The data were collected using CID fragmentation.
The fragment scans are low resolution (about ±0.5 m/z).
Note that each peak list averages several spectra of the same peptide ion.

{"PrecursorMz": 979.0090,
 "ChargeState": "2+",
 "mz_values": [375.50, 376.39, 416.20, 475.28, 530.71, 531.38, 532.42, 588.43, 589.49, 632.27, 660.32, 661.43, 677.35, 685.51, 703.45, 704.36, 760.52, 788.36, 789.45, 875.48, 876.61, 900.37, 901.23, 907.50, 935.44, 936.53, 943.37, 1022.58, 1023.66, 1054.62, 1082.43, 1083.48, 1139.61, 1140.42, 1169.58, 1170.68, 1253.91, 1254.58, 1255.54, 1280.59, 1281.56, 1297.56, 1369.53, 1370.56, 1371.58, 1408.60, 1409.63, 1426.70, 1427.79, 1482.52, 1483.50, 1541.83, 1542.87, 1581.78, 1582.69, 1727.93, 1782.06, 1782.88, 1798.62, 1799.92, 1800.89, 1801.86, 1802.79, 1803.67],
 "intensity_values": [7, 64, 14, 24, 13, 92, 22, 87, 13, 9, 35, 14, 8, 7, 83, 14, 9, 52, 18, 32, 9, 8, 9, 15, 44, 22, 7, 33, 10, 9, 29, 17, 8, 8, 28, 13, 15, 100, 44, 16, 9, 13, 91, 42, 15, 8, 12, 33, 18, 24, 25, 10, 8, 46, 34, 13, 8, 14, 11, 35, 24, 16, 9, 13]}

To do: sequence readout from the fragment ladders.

Taking the precursor at m/z 979.0090 with its charge of 2+, we get a neutral mass of 1956.003 Da.

y series, reading in from the C-terminus, initial value water plus a proton (19.018):
y1 376.39: +357.37 = K(+229.16)
y2 475.28: +98.89 = V
y3 588.43: +113.15 = L/I
y4 703.45: +115.02 = D
y6 875.48: +172.03 = possibly A + T, or D + G (order not shown)
y7 1022.58: +147.10 = F
y8 1169.58: +147.00 = F
y9 1297.56: +127.98 = Q
y10 1426.70: +129.14 = E
y11 1541.83: +115.13 = D
Beyond the last y ion, up to the whole peptide (MH+): 415.18 = W with the terminal +229.16

Here is the b series, read from the N-terminus and starting from a proton (1.007):
b1 416.20: +415.19 = W with the terminal +229.16
b2 531.38: +115.18 = D
b3 660.32: +128.94 = E
b4 788.36: +128.04 = Q
b5 935.44: +147.08 = F
b6 1082.43: +146.99 = F
b7 1139.61: +57.18 = G
b8 1254.58: +114.97 = D
b9 1369.53: +114.95 = D
b10 1482.52: +112.99 = L/I
b11 1581.78: +99.26 = V
From the final b ion to the full peptide (MH+, water subtracted): 357.22 = K(+229.16)

Peptide match [TMT6plex]-WDEQFFGDDLVK[TMT6plex]; calc. mass 1956.003 Da. These steps cannot tell L from I.

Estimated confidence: 99%
Labelled peaks: y1 at 376.39 | b1 at 416.20 | y2 at 475.28 | b2 at 531.38 | b2 isotope at 532.42 | y3 at 588.43 | y3 isotope at 589.49 | a3 at 632.27 | b3 at 660.32 | b3 isotope at 661.43 | y4-H2O at 685.51 | y4 at 703.45 | y4 isotope at 704.36 | b4 at 788.36 | b4 isotope at 789.45 | y6 at 875.48 | y6 isotope at 876.61 | a5 at 907.50 | b5 at 935.44 | b5 isotope at 936.53 | y7 at 1022.58 | y7 isotope at 1023.66 | b6 at 1082.43 | b6 isotope at 1083.48 | b7 at 1139.61 | y8 at 1169.58 | y8 isotope at 1170.68 | b8 at 1254.58 | b8 isotope at 1255.54 | y9-NH3 at 1280.59 | y9-NH3 isotope at 1281.56 | y9 at 1297.56 | b9 at 1369.53 | b9 isotope at 1370.56 | y10-H2O at 1408.60 | y10-NH3 at 1409.63 | y10 at 1426.70 | y10 isotope at 1427.79 | b10 at 1482.52 | b10 isotope at 1483.50 | y11 at 1541.83 | y11 isotope at 1542.87 | b11 at 1581.78 | b11 isotope at 1582.69